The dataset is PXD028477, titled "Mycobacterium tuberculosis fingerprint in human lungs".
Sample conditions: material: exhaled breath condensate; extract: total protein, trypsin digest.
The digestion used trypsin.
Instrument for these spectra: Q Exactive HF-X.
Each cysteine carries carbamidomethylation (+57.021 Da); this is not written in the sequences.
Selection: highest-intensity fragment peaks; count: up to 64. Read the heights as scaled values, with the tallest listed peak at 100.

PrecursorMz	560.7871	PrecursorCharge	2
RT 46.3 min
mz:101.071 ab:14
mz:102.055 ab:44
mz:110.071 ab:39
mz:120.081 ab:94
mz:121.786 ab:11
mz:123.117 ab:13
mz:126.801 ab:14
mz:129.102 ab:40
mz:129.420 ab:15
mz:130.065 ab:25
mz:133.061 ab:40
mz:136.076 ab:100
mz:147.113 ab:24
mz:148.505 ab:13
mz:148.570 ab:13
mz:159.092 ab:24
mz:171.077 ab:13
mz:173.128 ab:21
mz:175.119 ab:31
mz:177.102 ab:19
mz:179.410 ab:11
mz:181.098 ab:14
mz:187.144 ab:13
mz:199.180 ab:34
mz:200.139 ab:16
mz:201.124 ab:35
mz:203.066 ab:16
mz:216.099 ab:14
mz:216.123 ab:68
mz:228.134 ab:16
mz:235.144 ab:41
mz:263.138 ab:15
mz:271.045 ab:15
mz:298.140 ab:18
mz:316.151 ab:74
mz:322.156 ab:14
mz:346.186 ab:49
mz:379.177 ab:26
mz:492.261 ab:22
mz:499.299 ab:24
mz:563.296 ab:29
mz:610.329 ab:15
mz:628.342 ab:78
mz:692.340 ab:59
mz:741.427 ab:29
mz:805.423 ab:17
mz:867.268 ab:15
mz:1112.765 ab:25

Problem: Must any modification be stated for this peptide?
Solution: Yes: oxidation on M9.

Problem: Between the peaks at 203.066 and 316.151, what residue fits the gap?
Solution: Peak-to-peak difference 113.085; matches leucine or isoleucine (L/I), residue mass 113.084.

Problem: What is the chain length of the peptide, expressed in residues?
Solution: A total of 10 residues.

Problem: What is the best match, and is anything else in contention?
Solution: SDLLEAIGM[+15.9949]R
Confidence: 99%

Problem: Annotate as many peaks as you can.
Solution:
102.055 E immonium
175.119 y(1)
203.066 b(2)
298.140 b(3)-H2O
316.151 b(3)
322.156 y(2)
379.177 y(3)
492.261 y(4)
499.299 y(5)-CH4SO
563.296 y(5)
628.342 y(6)-CH4SO
692.340 y(6)
741.427 y(7)-CH4SO
805.423 y(7)

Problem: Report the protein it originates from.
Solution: Probable transcriptional regulatory protein (Probably AsnC-family) (Rv3050c, I6XG13, Mycobacterium tuberculosis), residues 74 to 83.